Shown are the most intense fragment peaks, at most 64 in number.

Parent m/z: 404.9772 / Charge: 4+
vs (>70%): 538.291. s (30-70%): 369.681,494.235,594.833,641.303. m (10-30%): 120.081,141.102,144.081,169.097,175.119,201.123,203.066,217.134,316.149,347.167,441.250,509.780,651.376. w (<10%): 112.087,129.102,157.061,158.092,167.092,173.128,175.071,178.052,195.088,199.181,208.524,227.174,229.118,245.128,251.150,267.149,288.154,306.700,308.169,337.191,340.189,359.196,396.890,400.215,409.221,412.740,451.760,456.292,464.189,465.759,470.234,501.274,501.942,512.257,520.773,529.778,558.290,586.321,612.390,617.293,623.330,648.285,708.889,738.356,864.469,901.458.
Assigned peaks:
175.12: y1
456.29: y4
612.39: y5
306.70: y5++
412.74: y7++
441.25: y8++
509.78: y9++
340.19: y9+++
538.29: y10++
359.20: y10+++
594.83: y11++
396.89: y11+++
651.38: y12++
708.89: y13++
501.94: y14+++
201.12: b2
316.15: b3
158.09: y1-NH3
864.47: y8-NH3
529.78: y10-NH3++
586.32: y11-NH3++
173.13: a2
288.15: a3
167.09: int(GH-CO)
175.07: int(SD-CO)
195.09: int(GH)
199.18: int(LI-CO)
203.07: int(SD)
227.17: int(LI)
229.12: int(DL)
308.17: int(IGH)
112.09: immonium R-NH3
Best match: ISDLIGHGPDRPALR - 99%
Modified residues: none; Mass error: +0.2 ppm; Share of listed intensity explained: 56%; Bond coverage: 11 of 14; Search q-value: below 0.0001; From protein: Beta-lactamase class B (RAM_31190, A0A9R0UBG7); Organism: Amycolatopsis mediterranei; Observed mass: 1615.880 Da
Apparently also in the isolation window: APFFGDR/2 at m/z 405.20, with b2 169.10, y3 347.17, y4 494.24, y5 641.30, y6 738.36

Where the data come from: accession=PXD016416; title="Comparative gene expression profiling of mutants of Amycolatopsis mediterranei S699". The sample comes from Amycolatopsis mediterranei S699. Digestion protease: trypsin. What were the spectra measured on? Q Exactive.